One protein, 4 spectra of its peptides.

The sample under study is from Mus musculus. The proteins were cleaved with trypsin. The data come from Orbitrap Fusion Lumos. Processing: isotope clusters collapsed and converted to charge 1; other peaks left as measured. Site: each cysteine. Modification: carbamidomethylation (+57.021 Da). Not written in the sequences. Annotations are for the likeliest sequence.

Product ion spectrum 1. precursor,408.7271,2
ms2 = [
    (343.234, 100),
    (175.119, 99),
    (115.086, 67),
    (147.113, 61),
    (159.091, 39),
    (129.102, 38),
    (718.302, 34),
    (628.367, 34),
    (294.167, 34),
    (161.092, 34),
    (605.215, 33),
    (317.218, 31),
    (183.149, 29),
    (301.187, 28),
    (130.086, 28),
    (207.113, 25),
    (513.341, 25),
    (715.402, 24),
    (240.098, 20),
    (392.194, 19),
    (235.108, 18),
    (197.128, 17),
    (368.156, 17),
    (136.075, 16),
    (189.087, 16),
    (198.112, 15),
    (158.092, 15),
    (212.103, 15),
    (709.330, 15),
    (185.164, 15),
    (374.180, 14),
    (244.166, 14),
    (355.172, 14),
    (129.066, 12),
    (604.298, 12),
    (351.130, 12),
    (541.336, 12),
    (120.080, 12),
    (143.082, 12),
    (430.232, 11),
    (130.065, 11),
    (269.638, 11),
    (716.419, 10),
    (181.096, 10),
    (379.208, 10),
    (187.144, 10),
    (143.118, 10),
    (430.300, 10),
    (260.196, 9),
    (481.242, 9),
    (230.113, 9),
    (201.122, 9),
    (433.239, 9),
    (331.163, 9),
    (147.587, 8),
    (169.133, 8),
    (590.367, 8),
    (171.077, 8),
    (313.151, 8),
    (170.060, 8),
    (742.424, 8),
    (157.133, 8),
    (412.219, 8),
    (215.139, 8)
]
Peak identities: 147.113 is y1 +K | 343.234 is y3 +PV | 513.341 is y5 +GI | 628.367 is y6 +D | 715.402 is y7 +S | 189.087 is b2 +TS | 129.102 is y1-H2O | 130.086 is y1-NH3 | 171.077 is b2-H2O | 161.092 is a2
Best candidate: TSDGIPVK
Estimated confidence: good, 95%

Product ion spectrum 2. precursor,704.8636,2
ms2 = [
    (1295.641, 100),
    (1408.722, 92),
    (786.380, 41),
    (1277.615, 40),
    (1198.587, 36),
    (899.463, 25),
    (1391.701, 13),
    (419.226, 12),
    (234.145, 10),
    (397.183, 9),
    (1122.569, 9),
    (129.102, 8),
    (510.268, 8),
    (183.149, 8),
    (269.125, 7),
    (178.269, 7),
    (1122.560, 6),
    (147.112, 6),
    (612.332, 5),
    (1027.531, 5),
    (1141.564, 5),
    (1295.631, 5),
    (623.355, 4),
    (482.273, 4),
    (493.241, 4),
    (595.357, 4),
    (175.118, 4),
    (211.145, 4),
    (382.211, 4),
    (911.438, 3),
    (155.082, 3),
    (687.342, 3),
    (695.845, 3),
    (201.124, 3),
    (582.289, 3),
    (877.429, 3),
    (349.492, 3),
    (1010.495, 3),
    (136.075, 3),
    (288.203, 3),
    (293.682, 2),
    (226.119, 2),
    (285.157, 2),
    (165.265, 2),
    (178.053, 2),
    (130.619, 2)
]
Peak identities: 147.112 is y1 +K | 234.145 is y2 +S | 419.226 is y4 +GQ | 582.289 is y5 +Y | 786.380 is y7 +FG | 899.463 is y8 +I | 1027.531 is y9 +Q | 1141.564 is y10 +N | 1198.587 is y11 +G | 1295.641 is y12 +P | 211.145 is b2 +LP | 382.211 is b4 +GN | 510.268 is b5 +Q | 623.355 is b6 +I | 129.102 is y1-H2O | 1010.495 is y9-NH3 | 493.241 is b5-NH3 | 183.149 is a2 | 482.273 is a5 | 595.357 is a6 | 1408.722 is prec | 155.082 is internal PG | 269.125 is internal PGN | 397.183 is internal PGNQ | 136.075 is immonium Y
Best candidate: LPGNQIFGYGQSK
Estimated confidence: firm, 99%

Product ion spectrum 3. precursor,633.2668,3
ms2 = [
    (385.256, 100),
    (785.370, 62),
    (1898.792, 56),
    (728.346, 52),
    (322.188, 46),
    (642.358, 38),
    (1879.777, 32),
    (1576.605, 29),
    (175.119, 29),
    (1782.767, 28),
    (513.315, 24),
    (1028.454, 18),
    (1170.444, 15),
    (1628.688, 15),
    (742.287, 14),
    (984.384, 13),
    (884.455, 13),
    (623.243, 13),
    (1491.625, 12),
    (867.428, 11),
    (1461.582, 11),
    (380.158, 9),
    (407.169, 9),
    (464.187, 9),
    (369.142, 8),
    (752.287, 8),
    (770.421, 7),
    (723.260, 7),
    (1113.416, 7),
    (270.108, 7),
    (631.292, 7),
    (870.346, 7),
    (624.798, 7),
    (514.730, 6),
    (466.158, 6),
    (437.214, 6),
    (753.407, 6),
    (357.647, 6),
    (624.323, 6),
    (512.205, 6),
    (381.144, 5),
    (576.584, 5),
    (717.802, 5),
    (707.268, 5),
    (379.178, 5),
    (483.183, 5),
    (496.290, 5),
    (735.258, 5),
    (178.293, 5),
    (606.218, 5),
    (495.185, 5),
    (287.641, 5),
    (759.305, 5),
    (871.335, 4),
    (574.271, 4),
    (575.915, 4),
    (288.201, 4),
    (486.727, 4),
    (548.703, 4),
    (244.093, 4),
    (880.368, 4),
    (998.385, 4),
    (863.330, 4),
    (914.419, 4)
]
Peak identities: 175.119 is y1 +R | 322.188 is y2 +F | 437.214 is y3 +D | 574.271 is y4 +H | 287.641 is y4^2 | 631.292 is y5 +G | 728.346 is y6 +P | 785.370 is y7 +G | 914.419 is y8 +E | 1028.454 is y10 +GG | 514.730 is y10^2 | 717.802 is y13^2 +DYQ | 1491.625 is y14 +G | 1628.688 is y15 +H | 575.915 is y16^3 +P | 1782.767 is y17 +G | 270.108 is b3 +DGP | 407.169 is b4 +H | 464.187 is b5 +G | 742.287 is b7 +DY | 870.346 is b8 +Q | 984.384 is b10 +GG | 1113.416 is b11 +E | 1170.444 is b12 +G | 1461.582 is b15 +PGH | 1576.605 is b16 +D | 548.703 is b11-NH3^2 | 244.093 is internal GGE
Best candidate: DGPHGDYQGGEGPGHDFR
Estimated confidence: firm, 99%

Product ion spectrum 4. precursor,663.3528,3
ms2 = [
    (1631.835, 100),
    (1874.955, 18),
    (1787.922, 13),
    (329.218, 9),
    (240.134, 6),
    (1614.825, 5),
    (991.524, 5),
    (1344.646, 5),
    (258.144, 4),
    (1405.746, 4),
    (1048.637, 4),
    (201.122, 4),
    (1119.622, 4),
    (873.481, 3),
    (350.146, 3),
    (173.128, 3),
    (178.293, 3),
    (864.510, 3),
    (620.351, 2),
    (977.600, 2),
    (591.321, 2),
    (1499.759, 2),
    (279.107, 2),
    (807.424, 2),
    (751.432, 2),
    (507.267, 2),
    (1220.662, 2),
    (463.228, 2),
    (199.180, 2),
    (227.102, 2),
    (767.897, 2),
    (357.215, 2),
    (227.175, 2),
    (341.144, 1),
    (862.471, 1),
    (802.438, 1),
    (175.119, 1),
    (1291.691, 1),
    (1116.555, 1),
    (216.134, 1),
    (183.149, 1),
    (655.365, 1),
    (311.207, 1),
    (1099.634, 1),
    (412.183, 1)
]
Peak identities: 175.119 is y1 +R | 507.267 is y4 +NAF | 620.351 is y5 +L | 862.471 is y7 +EI | 991.524 is y8 +E | 1119.622 is y9 +K | 1220.662 is y10 +T | 1291.691 is y11 +A | 1405.746 is y12 +N | 767.897 is y13^2 +E | 1631.835 is y14 +P | 1787.922 is y16 +GV | 1874.955 is y17 +S | 201.122 is b2 +LS | 258.144 is b3 +G | 357.215 is b4 +V | 1614.825 is y14-NH3 | 807.424 is y14-H2O^2 | 240.134 is b3-H2O | 173.128 is a2 | 329.218 is a4 | 199.180 is internal IL-CO | 227.102 is internal PE | 227.175 is internal IL | 341.144 is internal PEN | 412.183 is internal PENA
Best candidate: LSGVPENATKEEILNAFR
Estimated confidence: firm, 99%

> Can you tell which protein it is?
RNA binding motif protein 6 (Rbm6, S4R1W5).

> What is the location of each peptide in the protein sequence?
DGPHGDYQGGEGPGHDFR (79-96), LPGNQIFGYGQSK (413-425), LSGVPENATKEEILNAFR (460-477), TSDGIPVK (478-485).

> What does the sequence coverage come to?
5% of the protein: 57 of 1118 residues.